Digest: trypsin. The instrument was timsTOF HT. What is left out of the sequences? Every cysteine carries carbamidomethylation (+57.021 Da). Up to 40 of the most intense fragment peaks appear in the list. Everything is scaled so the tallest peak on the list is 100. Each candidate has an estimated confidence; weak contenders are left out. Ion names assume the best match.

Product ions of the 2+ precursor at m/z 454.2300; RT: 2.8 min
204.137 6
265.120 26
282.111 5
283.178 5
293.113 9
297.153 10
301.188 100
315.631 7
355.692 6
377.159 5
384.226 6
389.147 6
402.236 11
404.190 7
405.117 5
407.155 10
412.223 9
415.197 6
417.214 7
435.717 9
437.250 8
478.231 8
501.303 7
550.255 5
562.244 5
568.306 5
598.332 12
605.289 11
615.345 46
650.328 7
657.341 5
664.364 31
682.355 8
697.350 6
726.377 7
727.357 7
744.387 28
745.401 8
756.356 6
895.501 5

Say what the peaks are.
  204.137 y2+ +GK
  301.188 y3+ +P
  402.236 y4+ +T
  501.303 y5+ +V
  615.345 y6+ +N
  744.387 y7+ +E
  293.113 b2+ +YE
  407.155 b3+ +N
  283.178 y3-H2O+
  384.226 y4-H2O+
  726.377 y7-H2O+
  727.357 y7-NH3+
  389.147 b3-H2O+
  265.120 a2+

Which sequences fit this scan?
YENVTPGK
Confidence: 99%

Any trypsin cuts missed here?
Missed sites: 0.

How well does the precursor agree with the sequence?
+0.8 ppm, based on a calculated m/z of 454.2296.

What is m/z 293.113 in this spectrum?
For m/z 293.113, the assignment is b2+: the first 2 residues (YE), charge 1+.